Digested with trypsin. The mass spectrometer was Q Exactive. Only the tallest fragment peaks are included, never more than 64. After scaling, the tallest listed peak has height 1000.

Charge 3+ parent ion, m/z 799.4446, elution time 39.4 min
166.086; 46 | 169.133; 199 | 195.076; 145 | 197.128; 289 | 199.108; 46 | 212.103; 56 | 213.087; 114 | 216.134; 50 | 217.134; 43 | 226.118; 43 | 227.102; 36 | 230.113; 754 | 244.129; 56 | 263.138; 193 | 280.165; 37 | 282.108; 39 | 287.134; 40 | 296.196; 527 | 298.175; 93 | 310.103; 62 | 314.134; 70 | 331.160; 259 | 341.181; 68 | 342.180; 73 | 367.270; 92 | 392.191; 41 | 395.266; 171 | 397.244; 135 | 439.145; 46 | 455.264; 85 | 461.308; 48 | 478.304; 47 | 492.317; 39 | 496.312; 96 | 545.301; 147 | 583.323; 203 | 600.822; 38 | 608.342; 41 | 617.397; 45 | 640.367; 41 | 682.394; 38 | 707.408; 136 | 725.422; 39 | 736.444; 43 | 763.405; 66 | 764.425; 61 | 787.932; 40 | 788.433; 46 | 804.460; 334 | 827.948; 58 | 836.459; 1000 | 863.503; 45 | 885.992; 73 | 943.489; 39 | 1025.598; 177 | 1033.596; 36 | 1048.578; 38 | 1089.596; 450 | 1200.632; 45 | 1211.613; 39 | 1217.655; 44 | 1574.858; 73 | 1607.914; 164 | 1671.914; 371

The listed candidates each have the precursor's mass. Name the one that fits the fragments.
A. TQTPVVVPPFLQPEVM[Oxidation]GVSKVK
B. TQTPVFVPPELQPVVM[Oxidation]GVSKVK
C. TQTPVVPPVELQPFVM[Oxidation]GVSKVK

Which one? A, TQTPVVVPPFLQPEVM[Oxidation]GVSKVK.

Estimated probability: 0.99
Ions assigned:
mz,ion
461.31,y_4
617.40,y_6
764.43,y_7
863.50,y_8
1089.60,y_10
545.30,y_10++
1217.66,y_11
1574.86,y_14
787.93,y_14++
1671.91,y_15
836.46,y_15++
885.99,y_16++
1033.60,y_19++
230.11,b_2
331.16,b_3
725.42,b_7
1025.60,y_10-CH4SO
1200.63,y_11-NH3
600.82,y_11-NH3++
1607.91,y_15-CH4SO
827.95,y_15-NH3++
212.10,b_2-H2O
213.09,b_2-NH3
314.13,b_3-NH3
608.34,b_6-H2O
707.41,b_7-H2O
804.46,b_8-H2O
1048.58,b_10-H2O
169.13,int. PV-CO
197.13,int. PV
199.11,int. TP
216.13,int. SK
226.12,int. QP
227.10,int. PE
244.13,int. GVS
280.17,int. TPV-H2O
296.20,int. PVV
298.18,int. TPV
342.18,int. PPF
395.27,int. PVVV
397.24,int. TPVV
455.26,int. PPFL
492.32,int. PVVVP
583.32,int. PPFLQ
788.43,y_14++ iso1